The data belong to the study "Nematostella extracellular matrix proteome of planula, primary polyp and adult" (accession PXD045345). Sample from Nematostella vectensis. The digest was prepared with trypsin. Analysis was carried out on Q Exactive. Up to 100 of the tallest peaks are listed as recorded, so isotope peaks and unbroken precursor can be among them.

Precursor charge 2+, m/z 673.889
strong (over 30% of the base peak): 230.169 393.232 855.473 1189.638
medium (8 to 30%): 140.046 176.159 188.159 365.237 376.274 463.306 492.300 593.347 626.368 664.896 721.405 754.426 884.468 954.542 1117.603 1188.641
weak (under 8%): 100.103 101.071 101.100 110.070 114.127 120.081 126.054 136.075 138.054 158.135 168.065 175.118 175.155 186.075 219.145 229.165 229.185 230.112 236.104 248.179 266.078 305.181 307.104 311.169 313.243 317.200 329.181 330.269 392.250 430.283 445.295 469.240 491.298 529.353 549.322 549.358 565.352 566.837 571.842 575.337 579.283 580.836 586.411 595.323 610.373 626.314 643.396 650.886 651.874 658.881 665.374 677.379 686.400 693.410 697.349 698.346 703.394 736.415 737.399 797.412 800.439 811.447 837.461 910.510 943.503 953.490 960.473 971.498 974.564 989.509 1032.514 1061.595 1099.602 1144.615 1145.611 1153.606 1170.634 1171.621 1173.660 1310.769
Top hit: [+229.1629]-YVTQYSK[+229.1629]
Certainty: 99%
Modifications: a TMT 6/10/11-plex tag on the N-terminus and a TMT 6/10/11-plex tag on K7
Chemical formula: C57[13C]8H101N11[15N]2O17
Backbone bonds with an ion: 6 of 6
Taxon: Nematostella vectensis
Stretches of unproven order: none
Marked peaks: 376.274 is y(1)+ | 463.306 is y(2)+ | 626.368 is y(3)+ | 754.426 is y(4)+ | 855.473 is y(5)+ | 954.542 is y(6)+ | 393.232 is b(1)+ | 492.300 is b(2)+ | 593.347 is b(3)+ | 721.405 is b(4)+ | 884.468 is b(5)+ | 971.498 is b(6)+ | 445.295 is y(2)-H2O+ | 736.415 is y(4)-H2O+ | 737.399 is y(4)-NH3+ | 837.461 is y(5)-H2O+ | 575.337 is b(3)-H2O+ | 703.394 is b(4)-H2O+ | 953.490 is b(6)-H2O+ | 365.237 is a(1)+ | 565.352 is a(3)+ | 693.410 is a(4)+ | 943.503 is a(6)+ | 665.374 is prec-NH3++ | 230.112 is internal TQ | 311.169 is internal VTQ-H2O | 329.181 is internal VTQ | 101.071 is imm. Q | 136.075 is imm. Y | 230.169 is intact tag